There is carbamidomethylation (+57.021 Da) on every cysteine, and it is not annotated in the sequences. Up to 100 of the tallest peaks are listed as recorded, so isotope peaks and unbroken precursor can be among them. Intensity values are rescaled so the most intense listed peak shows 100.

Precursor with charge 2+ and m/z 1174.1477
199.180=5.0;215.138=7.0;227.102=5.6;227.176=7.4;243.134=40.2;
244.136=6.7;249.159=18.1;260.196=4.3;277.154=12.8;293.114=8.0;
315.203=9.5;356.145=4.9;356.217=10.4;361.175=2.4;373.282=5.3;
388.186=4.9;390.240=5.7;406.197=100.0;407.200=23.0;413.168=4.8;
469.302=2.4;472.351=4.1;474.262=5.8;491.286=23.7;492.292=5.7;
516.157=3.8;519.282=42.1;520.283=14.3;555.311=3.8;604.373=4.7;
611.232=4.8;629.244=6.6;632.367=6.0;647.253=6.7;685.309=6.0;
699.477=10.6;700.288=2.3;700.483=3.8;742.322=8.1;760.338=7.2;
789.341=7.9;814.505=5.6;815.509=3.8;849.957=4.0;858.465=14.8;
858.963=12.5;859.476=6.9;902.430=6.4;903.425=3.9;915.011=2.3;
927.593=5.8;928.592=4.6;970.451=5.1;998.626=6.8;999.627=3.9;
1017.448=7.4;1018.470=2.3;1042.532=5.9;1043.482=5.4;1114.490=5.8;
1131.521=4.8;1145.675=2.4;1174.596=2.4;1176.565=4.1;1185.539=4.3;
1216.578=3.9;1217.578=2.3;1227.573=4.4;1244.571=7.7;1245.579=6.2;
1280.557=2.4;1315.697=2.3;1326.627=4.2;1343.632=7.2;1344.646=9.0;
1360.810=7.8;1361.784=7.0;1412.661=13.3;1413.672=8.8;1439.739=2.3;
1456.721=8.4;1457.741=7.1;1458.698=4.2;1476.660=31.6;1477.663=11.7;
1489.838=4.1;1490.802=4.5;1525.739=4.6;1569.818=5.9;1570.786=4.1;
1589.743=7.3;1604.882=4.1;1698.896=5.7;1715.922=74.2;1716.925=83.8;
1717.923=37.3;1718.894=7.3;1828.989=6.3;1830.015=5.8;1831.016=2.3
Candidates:
1) IEYIIPEEGGTFAIDNLVIIK - almost certain
Mods: none; Bonds covered: 14 of 20; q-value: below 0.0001; Observed mass: 2346.281 Da
Peak identities:
- b3+, 406.197
- y16+ isotope, 1716.925
- y16+, 1715.922
- b4+, 519.282
- b2+, 243.134
- y16+ 2nd isotope, 1717.923
- a4+, 491.286
- b3+ isotope, 407.200
- internal-YI-CO, 249.159
- b7+, 858.465
- b4+ isotope, 520.283
- internal-YI, 277.154
- y6+, 699.477
- internal-EY, 293.114
- y13+, 1360.810
- internal-II, 227.176
- a2+, 215.138
- b7+ isotope, 859.476
- y9+, 998.626
- b2+ isotope, 244.136
- y17+, 1828.989
- b5+, 632.367
- y8+, 927.593
- a4+ isotope, 492.292
- y16-NH3+, 1698.896
- internal-YII, 390.240
- y7+, 814.505
- internal-PE, 227.102
- y3+, 373.282
- internal-II-CO, 199.180
- b3-H2O+, 388.186
- internal-PEE, 356.145
- internal-PEEG, 413.168
- a5+, 604.373
- y8+ isotope, 928.592
- y2+, 260.196
- y14+, 1489.838
- y4+, 472.351
- y16-NH3++, 849.957
- y9+ isotope, 999.627
- y6+ isotope, 700.483
- y7+ isotope, 815.509
- y10+, 1145.675
- y17++, 915.011

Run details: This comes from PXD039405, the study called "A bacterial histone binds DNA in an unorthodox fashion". The sample: organism: Bdellovibrio bacteriovorus; material: cells; extract: whole cell extract; method: Q Exactive, HCD, 120 min gradient. The peptides come from proteins digested with trypsin. Precursors were fragmented using HCD.